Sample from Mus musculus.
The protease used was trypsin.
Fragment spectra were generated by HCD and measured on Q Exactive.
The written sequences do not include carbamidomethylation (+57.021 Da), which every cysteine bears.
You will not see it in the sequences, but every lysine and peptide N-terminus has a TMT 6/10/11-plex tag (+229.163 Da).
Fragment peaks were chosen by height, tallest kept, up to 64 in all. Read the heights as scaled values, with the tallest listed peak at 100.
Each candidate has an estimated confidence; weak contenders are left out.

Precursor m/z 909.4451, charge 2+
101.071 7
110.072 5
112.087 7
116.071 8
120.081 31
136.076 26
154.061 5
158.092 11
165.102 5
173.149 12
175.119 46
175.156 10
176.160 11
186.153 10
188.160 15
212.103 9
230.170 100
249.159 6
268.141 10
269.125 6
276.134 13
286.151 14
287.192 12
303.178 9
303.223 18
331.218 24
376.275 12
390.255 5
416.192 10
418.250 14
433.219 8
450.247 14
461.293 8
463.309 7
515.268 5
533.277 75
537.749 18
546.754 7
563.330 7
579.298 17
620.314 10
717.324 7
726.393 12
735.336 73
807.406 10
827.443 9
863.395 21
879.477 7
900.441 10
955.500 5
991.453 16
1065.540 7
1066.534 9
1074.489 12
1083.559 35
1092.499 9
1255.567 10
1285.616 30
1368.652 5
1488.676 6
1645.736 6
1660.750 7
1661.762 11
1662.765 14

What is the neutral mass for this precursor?
Evaluating 2 × (m/z − 1.00728) gives 1816.876 Da.

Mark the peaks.
  175.119 y1
  303.178 y2
  450.247 y3
  563.330 y4
  726.393 y5
  827.443 y6
  955.500 y7
  1083.559 y8
  1285.616 y10
  331.218 b1
  418.250 b2
  533.277 b3
  620.314 b4
  735.336 b5
  863.395 b6
  991.453 b7
  1092.499 b8
  1255.567 b9
  1368.652 b10
  158.092 y1-NH3
  286.151 y2-NH3
  433.219 y3-NH3
  1065.540 y8-H2O
  1066.534 y8-NH3
  515.268 b3-H2O
  717.324 b5-H2O
  1074.489 b8-H2O
  303.223 a1
  390.255 a2
  900.441 prec-H2O++
  276.134 FQ internal
  101.071 imm. Q
  112.087 imm. R-NH3
  120.081 imm. F
  136.076 imm. Y
  230.170 whole tag

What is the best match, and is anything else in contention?
TSDSDQQTYLFQR
Confidence: 0.99

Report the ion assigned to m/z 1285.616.
Ion: y10. m/z: 1285.616. Corresponds to the last 10 residues (SDQQTYLFQR), charge 1+.

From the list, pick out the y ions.
y1, y2, y3, y4, y5, y6, y7, y8 and y10.

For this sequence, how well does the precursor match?
We calculate m/z 909.4470, so the error is -2.1 ppm.